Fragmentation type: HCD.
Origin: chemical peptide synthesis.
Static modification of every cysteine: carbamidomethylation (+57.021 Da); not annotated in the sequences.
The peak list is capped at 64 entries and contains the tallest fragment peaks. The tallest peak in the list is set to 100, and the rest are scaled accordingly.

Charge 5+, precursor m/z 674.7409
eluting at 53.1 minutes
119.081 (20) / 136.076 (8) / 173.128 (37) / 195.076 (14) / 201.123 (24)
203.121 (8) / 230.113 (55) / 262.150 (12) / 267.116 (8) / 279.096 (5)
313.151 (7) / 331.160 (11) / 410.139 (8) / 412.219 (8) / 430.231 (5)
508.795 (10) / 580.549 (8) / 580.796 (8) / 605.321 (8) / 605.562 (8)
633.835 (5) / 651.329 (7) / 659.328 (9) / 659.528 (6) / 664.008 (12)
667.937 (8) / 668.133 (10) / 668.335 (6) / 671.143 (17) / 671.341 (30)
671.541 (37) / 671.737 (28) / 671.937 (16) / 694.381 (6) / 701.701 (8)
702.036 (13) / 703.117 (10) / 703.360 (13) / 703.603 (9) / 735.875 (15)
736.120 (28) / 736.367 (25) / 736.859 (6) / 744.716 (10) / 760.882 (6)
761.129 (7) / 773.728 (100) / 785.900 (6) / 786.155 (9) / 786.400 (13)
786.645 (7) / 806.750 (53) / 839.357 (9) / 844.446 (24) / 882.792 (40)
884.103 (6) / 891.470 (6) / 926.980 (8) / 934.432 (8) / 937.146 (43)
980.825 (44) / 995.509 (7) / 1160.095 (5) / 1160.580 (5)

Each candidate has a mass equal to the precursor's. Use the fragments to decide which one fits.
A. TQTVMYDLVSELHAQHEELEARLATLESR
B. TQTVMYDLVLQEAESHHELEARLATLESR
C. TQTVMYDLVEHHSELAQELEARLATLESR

Pick A, TQTVMYDLVSELHAQHEELEARLATLESR. How many b and y ions match? 21 for A, 15 for B and 15 for C.

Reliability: 0.99
Peak labels: imm Y at 136.076, internal TV-CO at 173.128, internal TV at 201.123, b2 at 230.113, y2 at 262.150, internal YD at 279.096, b3-H2O at 313.151, b3 at 331.160, internal MYD at 410.139, b4-H2O at 412.219, b4 at 430.231, y9^2+ at 508.795, y5 at 605.321, y6-NH3 at 659.328, y17^3+ at 664.008, p-H2O^5+ at 671.143, p-NH3^5+ at 671.341, p-NH3^5+ isotope at 671.541, p-NH3^5+ 2nd isotope at 671.737, p-NH3^5+ 3rd isotope at 671.937, y12^2+ at 694.381, y18^3+ at 701.701, y18^3+ isotope at 702.036, y19^3+ at 744.716, y20^3+ at 773.728, y21^3+ at 806.750, b7 at 839.357, y22^3+ at 844.446, y23^3+ at 882.792, y15^2+ at 891.470, y16^2+ at 926.980, b8-H2O at 934.432, y24^3+ at 937.146, y25^3+ at 980.825, y17^2+ at 995.509, y20^2+ at 1160.095